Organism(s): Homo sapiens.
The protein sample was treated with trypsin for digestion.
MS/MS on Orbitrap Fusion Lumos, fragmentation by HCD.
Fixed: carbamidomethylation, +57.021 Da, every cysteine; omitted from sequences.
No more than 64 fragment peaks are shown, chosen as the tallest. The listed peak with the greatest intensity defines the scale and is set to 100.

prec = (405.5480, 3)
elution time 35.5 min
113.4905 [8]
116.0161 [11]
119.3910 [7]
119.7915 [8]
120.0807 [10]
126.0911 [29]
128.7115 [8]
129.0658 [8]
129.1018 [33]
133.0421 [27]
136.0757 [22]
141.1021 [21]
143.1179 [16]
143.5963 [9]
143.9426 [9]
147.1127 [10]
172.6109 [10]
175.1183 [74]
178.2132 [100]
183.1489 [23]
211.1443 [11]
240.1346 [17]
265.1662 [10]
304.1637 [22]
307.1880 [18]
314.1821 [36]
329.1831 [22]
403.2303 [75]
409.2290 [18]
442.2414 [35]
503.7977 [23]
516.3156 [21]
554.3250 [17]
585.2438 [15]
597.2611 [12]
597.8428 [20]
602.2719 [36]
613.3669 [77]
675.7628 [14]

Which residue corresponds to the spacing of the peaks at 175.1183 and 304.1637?
Here the gap is 129.0454, a match for glutamate (E) with its residue mass of 129.0426.

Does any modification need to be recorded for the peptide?
Yes, this peptide has a diglycine remnant of ubiquitin on K1.

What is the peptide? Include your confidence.
K(+114.04)AQCPIVER
Conf.: very strong

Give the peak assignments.
y_5 613.3669, y_3 403.2303, y_1 175.1183, b_4 602.2719, b_2 314.1821, b_3 442.2414, Imm-C(cam) 133.0421, int. PI-CO 183.1489, y_2 304.1637, y_4 516.3156, y_5^2 307.1880, b_4-NH3 585.2438, int. PI 211.1443

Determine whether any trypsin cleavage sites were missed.
No missed cleavages.

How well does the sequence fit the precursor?
Computed m/z 405.5485, giving -1.3 ppm error.

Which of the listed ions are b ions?
b2, b3 and b4.